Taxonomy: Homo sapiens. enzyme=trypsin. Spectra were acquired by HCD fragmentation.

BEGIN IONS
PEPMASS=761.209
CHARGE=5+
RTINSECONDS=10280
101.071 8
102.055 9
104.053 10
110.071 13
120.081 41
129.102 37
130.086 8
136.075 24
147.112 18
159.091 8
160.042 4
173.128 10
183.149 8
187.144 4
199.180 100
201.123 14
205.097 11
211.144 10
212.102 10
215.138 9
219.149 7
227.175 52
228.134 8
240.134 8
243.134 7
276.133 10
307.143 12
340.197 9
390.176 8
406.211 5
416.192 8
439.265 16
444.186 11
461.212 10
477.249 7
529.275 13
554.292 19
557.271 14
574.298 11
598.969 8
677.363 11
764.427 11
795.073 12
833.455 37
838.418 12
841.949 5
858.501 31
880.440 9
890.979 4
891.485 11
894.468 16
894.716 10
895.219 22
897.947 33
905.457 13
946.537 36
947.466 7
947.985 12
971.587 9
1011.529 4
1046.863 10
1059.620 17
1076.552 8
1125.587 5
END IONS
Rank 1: ILPN[+0.9840]KVDPLVSLMMVEKVPDSTYEMIGGLDKQIK (55%) or ILPNKVDPLVSLMMVEKVPDSTYEMIGGLDKQIK via the M+1 peak (5%)
Deamidation and a 13C precursor both add about 1 Da.
Measured neutral mass: 3801.009 Da
Peak annotations (first sequence): 147.112: y1 +K, 858.501: y8, 971.587: y9 +I, 897.947: y16++, 598.969: y16+++, 1011.529: y18++ +KV, 1125.587: y20++ +VE, 227.175: b2 +IL, 890.979: b16++, 129.102: y1-H2O, 130.086: y1-NH3, 199.180: a2, 228.134: internal IGG, 101.071: imm Q, 102.055: imm E, 104.053: imm M, 136.075: imm Y